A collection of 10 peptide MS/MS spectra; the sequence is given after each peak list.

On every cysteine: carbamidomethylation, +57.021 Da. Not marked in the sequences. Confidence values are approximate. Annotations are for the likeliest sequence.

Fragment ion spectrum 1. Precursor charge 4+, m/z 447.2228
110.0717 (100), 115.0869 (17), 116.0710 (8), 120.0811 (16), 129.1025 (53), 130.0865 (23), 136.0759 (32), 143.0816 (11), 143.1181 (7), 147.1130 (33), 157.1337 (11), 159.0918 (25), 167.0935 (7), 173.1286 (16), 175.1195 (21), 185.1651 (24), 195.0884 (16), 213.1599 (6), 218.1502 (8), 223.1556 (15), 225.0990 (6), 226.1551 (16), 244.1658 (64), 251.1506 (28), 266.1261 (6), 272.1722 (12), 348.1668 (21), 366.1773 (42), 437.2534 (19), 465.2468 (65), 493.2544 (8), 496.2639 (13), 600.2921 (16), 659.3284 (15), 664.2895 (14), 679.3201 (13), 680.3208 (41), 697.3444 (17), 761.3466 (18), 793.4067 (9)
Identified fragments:
* 147.11 = y1
* 244.17 = y2
* 251.15 = b2
* 366.18 = b3
* 465.25 = b4
* 129.10 = y1-18
* 130.09 = y1-17
* 226.16 = y2-18
* 348.17 = b3-18
* 223.16 = a2
* 437.25 = a4
* 185.17 = internal VI-28
* 213.16 = internal VI
* 225.10 = internal SH
* 110.07 = immonium H
ID: HLDVINESHM[+15.9949]HNVPK (prob. 0.90)
Mass error: -0.4 ppm
Cleavages seen: 5 of 14
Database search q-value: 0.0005
Measured neutral mass: 1784.862 Da

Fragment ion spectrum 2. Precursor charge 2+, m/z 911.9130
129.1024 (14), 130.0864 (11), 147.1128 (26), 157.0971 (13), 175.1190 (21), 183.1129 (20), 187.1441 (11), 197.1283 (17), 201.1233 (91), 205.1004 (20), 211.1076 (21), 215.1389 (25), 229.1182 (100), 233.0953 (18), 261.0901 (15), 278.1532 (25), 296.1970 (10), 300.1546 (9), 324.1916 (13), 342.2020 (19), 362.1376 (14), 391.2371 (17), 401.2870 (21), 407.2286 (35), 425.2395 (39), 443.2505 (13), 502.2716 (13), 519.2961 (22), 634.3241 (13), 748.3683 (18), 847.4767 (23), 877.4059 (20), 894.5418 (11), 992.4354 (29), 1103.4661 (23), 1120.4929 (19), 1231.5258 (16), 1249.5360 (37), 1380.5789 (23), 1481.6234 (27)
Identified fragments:
* 147.11 = y1
* 278.15 = y2
* 391.24 = y3
* 519.30 = y4
* 634.32 = y5
* 748.37 = y6
* 877.41 = y7
* 992.44 = y8
* 1120.49 = y9
* 1249.54 = y10
* 1380.58 = y11
* 1481.62 = y12
* 229.12 = b2
* 342.20 = b3
* 443.25 = b4
* 129.10 = y1-18
* 130.09 = y1-17
* 502.27 = y4-17
* 1103.47 = y9-17
* 1231.53 = y10-18
* 211.11 = b2-18
* 324.19 = b3-18
* 425.24 = b4-18
* 201.12 = a2
* 187.14 = internal IT-28
* 197.13 = internal IT-18
* 205.10 = internal TM-28
* 215.14 = internal IT
* 233.10 = internal TM
* 261.09 = internal ME
* 362.14 = internal TME
ID: EVITMEQDENDQLMK (prob. 0.99)
Mass error: -0.6 ppm
Cleavages seen: 13 of 14
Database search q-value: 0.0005
Measured neutral mass: 1821.811 Da

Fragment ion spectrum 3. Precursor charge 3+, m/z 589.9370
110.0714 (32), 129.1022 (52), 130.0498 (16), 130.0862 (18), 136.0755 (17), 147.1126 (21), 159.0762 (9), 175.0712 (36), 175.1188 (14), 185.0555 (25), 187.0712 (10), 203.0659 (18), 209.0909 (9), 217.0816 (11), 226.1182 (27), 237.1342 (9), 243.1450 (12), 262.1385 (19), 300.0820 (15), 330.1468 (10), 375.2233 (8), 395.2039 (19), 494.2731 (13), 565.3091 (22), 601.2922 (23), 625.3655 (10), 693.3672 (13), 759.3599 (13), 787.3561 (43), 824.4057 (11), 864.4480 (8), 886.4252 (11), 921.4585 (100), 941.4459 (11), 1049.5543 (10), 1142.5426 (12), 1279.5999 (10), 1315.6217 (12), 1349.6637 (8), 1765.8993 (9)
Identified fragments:
* 175.12 = y1
* 395.20 = y3
* 494.27 = y4
* 565.31 = y5
* 693.37 = y6
* 824.41 = y7
* 921.46 = y8
* 1049.55 = y9
* 1349.66 = y12
* 203.07 = b2
* 185.06 = b2-18
* 300.08 = b3-18
* 175.07 = a2
* 159.08 = internal TG
* 187.07 = internal GE
* 217.08 = internal DT
* 243.15 = internal NK
* 136.08 = immonium Y
ID: DSDTGENKPMQAVYGR (prob. 0.99)
Mass error: -0.1 ppm
Cleavages seen: 10 of 15
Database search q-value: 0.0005
Measured neutral mass: 1766.789 Da

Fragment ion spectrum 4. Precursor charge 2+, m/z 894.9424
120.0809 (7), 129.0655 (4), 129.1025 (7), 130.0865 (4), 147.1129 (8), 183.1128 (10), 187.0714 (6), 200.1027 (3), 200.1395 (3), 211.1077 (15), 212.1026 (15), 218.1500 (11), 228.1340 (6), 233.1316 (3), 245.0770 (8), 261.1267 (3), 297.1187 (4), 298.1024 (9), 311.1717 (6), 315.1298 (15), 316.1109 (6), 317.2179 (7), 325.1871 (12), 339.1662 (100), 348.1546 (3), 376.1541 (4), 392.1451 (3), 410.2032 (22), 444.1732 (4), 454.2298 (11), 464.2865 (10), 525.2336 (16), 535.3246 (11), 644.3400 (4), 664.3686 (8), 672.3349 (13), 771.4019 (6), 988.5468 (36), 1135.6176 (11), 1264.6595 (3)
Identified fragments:
* 147.11 = y1
* 218.15 = y2
* 317.22 = y3
* 464.29 = y4
* 535.32 = y5
* 664.37 = y6
* 988.55 = y9
* 1135.62 = y10
* 1264.66 = y11
* 211.11 = b2
* 339.17 = b3
* 410.20 = b4
* 525.23 = b5
* 129.10 = y1-18
* 130.09 = y1-17
* 200.14 = y2-18
* 183.11 = a2
* 311.17 = a3
* 187.07 = internal AD
* 200.10 = internal QA
* 212.10 = internal PN
* 228.13 = internal VQ
* 245.08 = internal DE
* 315.13 = internal QAD
* 325.19 = internal PNI
* 348.15 = internal EAF
* 392.15 = internal DEF
* 444.17 = internal QADE
* 454.23 = internal PNIE
* 672.33 = internal PNIEAF
* 120.08 = immonium F
ID: [-17.0265]-QVQADEFPNIEAFVAK (prob. 0.99)
Mass error: -1.5 ppm
Cleavages seen: 12 of 15
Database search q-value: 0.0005
Measured neutral mass: 1787.870 Da

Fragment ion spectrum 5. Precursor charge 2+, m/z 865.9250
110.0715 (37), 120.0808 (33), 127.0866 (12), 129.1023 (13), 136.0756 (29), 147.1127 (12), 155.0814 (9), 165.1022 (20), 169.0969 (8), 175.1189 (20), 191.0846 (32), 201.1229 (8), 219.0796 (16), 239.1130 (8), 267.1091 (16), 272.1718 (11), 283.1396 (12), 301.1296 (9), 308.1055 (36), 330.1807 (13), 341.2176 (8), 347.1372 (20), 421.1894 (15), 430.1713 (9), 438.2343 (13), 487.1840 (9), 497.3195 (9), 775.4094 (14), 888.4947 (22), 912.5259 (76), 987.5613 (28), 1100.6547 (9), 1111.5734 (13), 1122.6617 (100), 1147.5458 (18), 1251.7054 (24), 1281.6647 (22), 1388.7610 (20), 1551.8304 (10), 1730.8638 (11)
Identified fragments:
* 147.11 = y1
* 438.23 = y3
* 308.11 = b2
* 421.19 = b3
* 129.10 = y1-18
* 120.08 = immonium F
* 136.08 = immonium Y
ID: FCLAQGDSLTSIYQK (prob. 0.90)
Mass error: +0.5 ppm
Cleavages seen: 4 of 14
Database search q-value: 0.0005
Measured neutral mass: 1729.835 Da

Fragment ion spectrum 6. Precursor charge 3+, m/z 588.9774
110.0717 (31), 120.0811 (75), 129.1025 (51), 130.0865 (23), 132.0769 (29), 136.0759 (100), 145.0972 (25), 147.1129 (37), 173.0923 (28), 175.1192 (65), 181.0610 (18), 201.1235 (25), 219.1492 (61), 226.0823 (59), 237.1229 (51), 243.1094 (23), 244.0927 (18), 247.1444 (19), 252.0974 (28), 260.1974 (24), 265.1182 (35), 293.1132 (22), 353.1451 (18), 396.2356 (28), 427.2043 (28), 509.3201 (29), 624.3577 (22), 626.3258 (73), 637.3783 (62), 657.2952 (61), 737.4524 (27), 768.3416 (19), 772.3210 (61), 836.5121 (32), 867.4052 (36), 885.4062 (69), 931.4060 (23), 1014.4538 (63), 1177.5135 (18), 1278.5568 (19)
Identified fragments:
* 147.11 = y1
* 624.36 = y5
* 737.45 = y6
* 836.51 = y7
* 243.11 = b2
* 129.10 = y1-18
* 130.09 = y1-17
* 226.08 = b2-17
* 110.07 = immonium H
ID: NQLADNCIVLSHRPK (prob. 0.90)
Mass error: +0.2 ppm
Cleavages seen: 5 of 14
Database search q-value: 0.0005
Measured neutral mass: 1763.910 Da
Further peaks fit a co-eluting peptide: RAPALQITCQPPNGNK, 3+, precursor 588.98. Ions: b4 396.24, b5 509.32, y6 626.33, b6 637.38

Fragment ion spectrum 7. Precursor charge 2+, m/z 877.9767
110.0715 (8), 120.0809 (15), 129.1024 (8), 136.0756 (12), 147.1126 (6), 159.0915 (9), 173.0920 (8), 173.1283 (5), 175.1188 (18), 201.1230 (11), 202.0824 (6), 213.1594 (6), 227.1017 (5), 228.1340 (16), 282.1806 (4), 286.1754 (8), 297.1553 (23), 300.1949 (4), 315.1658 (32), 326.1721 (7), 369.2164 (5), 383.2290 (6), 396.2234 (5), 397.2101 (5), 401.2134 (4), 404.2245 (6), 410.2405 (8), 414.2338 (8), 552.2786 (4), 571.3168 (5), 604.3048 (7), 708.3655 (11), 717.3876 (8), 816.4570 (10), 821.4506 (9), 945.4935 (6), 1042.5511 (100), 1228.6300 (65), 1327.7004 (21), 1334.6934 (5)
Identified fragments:
* 175.12 = y1
* 404.22 = y3
* 604.30 = y5
* 717.39 = y6
* 816.46 = y7
* 945.49 = y8
* 1042.55 = y9
* 1228.63 = y10
* 1327.70 = y11
* 228.13 = b2
* 315.17 = b3
* 297.16 = b3-18
* 410.24 = b4-18
* 1334.69 = b12-17
* 173.13 = internal SL-28
* 201.12 = internal SL
* 202.08 = internal NS
* 213.16 = internal LV
* 227.10 = internal PE
* 326.17 = internal PEV
* 414.23 = internal NSLV
* 159.09 = immonium W
ID: LNSLVWPEVIAETQR (prob. 0.99)
Mass error: +1.5 ppm
Cleavages seen: 11 of 14
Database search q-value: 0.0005
Measured neutral mass: 1753.939 Da

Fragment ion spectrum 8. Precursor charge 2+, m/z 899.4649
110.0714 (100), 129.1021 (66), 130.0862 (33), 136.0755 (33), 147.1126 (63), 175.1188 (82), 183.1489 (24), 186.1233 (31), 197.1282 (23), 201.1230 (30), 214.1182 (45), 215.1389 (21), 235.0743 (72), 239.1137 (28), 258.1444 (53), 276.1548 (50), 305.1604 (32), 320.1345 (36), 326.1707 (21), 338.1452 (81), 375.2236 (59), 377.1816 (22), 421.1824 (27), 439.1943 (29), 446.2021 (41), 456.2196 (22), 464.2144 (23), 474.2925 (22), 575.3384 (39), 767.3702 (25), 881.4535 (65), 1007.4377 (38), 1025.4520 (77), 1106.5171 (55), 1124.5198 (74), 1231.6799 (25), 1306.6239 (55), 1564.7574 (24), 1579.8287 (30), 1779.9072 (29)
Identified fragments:
* 147.11 = y1
* 276.15 = y2
* 375.22 = y3
* 474.29 = y4
* 575.34 = y5
* 1231.68 = y11
* 338.15 = b3
* 439.19 = b4
* 767.37 = b7
* 1025.45 = b9
* 1124.52 = b10
* 129.10 = y1-18
* 130.09 = y1-17
* 258.14 = y2-18
* 1579.83 = y14-18
* 320.13 = b3-18
* 421.18 = b4-18
* 1007.44 = b9-18
* 1106.52 = b10-18
* 1306.62 = b12-18
* 201.12 = internal TV
* 239.11 = internal HT
* 110.07 = immonium H
ID: EAHTQTVEEVVTVVEK (prob. 0.99)
Mass error: -0.2 ppm
Cleavages seen: 11 of 15
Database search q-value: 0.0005
Measured neutral mass: 1796.915 Da

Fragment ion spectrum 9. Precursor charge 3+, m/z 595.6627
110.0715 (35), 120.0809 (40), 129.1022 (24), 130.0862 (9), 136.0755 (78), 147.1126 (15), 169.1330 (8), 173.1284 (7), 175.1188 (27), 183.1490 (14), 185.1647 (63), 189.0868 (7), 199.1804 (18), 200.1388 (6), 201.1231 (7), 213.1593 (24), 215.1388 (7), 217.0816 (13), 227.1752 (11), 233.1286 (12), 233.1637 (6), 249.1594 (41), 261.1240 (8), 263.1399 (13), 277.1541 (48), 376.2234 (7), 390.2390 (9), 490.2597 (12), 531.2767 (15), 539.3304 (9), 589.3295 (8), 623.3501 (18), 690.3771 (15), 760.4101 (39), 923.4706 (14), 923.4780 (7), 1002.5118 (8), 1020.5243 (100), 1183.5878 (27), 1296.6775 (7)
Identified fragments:
* 175.12 = y1
* 623.35 = y5
* 760.41 = y6
* 923.47 = y7
* 1020.52 = y8
* 1183.59 = y9
* 1296.68 = y10
* 213.16 = b2
* 376.22 = b3
* 1002.51 = y8-18
* 185.16 = a2
* 199.18 = internal LL-28
* 215.14 = internal LT
* 227.18 = internal LL
* 233.13 = internal YP-28
* 249.16 = internal YL-28
* 261.12 = internal YP
* 263.14 = internal VY
* 277.15 = internal YL
* 390.24 = internal YLL
* 110.07 = immonium H
* 120.08 = immonium F
* 136.08 = immonium Y
ID: LVYLLYPYHSFLTR (prob. 0.99)
Mass error: +0.1 ppm
Cleavages seen: 9 of 13
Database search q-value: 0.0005
Measured neutral mass: 1783.966 Da

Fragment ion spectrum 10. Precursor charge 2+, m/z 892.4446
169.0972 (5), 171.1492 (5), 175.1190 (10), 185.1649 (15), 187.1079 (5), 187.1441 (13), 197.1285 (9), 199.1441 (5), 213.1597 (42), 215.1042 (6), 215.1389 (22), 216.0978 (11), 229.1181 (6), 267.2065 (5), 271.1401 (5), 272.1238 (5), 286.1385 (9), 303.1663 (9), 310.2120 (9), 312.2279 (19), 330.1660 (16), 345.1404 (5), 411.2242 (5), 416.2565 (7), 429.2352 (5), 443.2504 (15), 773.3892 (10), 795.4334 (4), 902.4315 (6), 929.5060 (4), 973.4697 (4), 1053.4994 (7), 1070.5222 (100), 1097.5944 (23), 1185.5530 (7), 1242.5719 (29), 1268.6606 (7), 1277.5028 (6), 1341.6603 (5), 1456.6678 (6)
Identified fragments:
* 175.12 = y1
* 773.39 = y6
* 902.43 = y7
* 973.47 = y8
* 1070.52 = y9
* 1185.55 = y10
* 1242.57 = y11
* 1456.67 = y13
* 215.14 = b2
* 443.25 = b4
* 1053.50 = y9-17
* 197.13 = b2-18
* 310.21 = b3-18
* 187.14 = a2
* 169.10 = internal PA
* 187.11 = internal DV-28
* 215.10 = internal DV
* 229.12 = internal LD
* 272.12 = internal DVG
* 330.17 = internal TLD
* 429.24 = internal TLDV
ID: LTLDVGDPAENNEQLR (prob. 0.99)
Mass error: -0.1 ppm
Cleavages seen: 10 of 15
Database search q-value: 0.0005
Measured neutral mass: 1782.875 Da

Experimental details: Organisms in this study: Spodoptera frugiperda and Trichoplusia ni. The peptides come from proteins digested with trypsin. Fragment m/z values are singly charged equivalents where a charge could be assigned, and as recorded otherwise.